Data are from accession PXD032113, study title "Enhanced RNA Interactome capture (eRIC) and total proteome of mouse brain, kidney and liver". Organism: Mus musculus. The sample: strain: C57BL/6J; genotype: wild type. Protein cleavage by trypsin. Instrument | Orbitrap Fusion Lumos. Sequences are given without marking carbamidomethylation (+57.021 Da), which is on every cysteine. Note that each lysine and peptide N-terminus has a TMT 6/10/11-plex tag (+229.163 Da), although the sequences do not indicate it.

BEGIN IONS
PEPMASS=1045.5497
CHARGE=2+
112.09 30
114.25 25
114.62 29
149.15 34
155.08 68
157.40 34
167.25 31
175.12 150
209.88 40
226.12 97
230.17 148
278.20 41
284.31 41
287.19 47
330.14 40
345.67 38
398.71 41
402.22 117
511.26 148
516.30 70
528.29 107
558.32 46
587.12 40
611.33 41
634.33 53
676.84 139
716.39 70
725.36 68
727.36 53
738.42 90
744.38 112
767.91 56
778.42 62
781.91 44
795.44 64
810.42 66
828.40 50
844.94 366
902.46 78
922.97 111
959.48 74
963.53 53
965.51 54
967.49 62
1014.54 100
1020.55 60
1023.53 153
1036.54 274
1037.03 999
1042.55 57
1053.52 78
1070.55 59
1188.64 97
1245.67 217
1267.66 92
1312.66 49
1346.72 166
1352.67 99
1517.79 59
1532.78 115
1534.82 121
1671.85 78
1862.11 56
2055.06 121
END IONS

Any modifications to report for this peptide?
No modifications to list.

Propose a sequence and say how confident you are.
GDRGETGPAGPAGPIGPAGAR
Est. probability: 0.99
Other possibilities: none

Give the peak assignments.
immonium R-NH3 112.09, internal GP 155.08, y1 175.12, internal GPA 226.12, whole tag 230.17, b1 287.19, b2 402.22, y6-NH3 511.26, y6 528.29, b3 558.32, b13++ 676.84, a5 716.39, b14++ 725.36, b5-NH3 727.36, y8 738.42, b5 744.38, y9-NH3 778.42, b15++ 781.91, y9 795.44, b16++ 810.42, b6-NH3 828.40, y19++ 844.94, b19++ 922.97, y11 963.53, y12 1020.55, p-H2O++ 1036.54, p-NH3++ 1037.03, a9 1042.55, b9-NH3 1053.52, b9 1070.55, y14 1188.64, y15 1245.67, y16 1346.72, b13 1352.67, y18 1532.78, y19-NH3 1671.85

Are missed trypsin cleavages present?
1, on the C-terminal side of R3.

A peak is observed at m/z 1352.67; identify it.
Peak m/z 1352.67 -> b13: the first 13 residues (GDRGETGPAGPAG), charge 1+.

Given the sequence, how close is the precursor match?
The theoretical value, m/z 1045.5507, yields a relative error of -0.9 ppm.